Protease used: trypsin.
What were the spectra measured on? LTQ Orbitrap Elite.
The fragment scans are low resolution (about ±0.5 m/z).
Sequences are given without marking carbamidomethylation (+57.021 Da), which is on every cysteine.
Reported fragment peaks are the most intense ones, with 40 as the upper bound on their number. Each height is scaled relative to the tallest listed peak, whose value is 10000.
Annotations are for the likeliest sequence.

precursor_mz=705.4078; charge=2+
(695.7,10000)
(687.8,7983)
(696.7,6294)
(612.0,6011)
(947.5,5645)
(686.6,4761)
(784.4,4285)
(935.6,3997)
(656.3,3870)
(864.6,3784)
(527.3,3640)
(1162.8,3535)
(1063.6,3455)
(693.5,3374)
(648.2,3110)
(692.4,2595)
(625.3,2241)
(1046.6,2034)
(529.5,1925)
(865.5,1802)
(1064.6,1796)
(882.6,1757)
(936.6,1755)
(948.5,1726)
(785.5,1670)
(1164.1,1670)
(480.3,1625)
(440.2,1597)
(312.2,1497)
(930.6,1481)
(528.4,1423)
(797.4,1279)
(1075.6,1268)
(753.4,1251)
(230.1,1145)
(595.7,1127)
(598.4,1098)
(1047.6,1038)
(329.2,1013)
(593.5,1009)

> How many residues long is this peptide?
Peptide length = 13 residues.

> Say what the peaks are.
230.1 b2-H2O | 329.2 b3-H2O | 480.3 y4 | 529.5 b5-NH3 | 593.5 y5 | 648.2 y12++ | 692.4 y6 | 864.6 y8 | 865.5 y8 iso1 | 930.6 b9 | 935.6 y9 | 936.6 y9 iso1 | 1046.6 y10-NH3 | 1047.6 y10-NH3 iso1 | 1063.6 y10 | 1064.6 y10 iso1 | 1162.8 y11

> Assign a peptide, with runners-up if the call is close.
DK[Label:2H(4)]VQAGDVITIDK[Label:2H(4)]
How sure: 0.99

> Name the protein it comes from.
RuvB-like 2 (RUVBL2, Q9Y230), residues 185 to 197.

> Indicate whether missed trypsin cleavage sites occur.
Missed sites: 0.